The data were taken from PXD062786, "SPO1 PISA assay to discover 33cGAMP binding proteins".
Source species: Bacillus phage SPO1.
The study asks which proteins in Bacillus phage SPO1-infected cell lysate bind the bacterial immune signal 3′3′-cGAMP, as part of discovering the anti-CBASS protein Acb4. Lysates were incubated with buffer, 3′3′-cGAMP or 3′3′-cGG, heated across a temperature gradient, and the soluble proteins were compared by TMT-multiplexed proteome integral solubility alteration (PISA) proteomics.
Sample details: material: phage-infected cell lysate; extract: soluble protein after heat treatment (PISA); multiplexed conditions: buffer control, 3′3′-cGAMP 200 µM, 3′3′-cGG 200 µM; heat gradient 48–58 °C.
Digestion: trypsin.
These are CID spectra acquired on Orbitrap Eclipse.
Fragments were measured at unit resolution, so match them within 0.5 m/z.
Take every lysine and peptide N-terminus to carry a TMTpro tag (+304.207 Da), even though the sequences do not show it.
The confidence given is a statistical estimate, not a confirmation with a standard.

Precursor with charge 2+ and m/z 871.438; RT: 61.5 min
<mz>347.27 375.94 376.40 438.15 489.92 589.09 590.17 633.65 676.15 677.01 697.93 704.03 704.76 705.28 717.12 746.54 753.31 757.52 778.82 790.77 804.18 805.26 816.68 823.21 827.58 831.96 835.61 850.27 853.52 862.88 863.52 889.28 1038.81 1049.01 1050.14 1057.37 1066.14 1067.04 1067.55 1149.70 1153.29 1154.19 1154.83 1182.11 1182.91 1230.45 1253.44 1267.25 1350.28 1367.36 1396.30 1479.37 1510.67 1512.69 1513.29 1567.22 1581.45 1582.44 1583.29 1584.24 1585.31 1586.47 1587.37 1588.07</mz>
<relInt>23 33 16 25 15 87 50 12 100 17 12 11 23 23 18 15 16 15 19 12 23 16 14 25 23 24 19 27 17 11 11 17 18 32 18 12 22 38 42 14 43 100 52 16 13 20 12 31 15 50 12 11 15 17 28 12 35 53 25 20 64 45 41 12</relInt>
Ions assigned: 589.09 y5; 704.03 y6 +D; 375.94 b1 +A; 676.15 b4 +NAD; 804.18 b5 +Q; 1153.29 b8 +AYD; 677.01 b4 isotope
Potential peptides: {"ANADQAYDLETAR": "probable"}
Chemical formula: C67[13C]7H117N19[15N]2O27
Calculated mass: 1740.8603 Da
Intensity explained: 18%
Observed mass: 1740.861 Da
Residues the ladder does not order: N2-D4, A6-Y7, L9-R13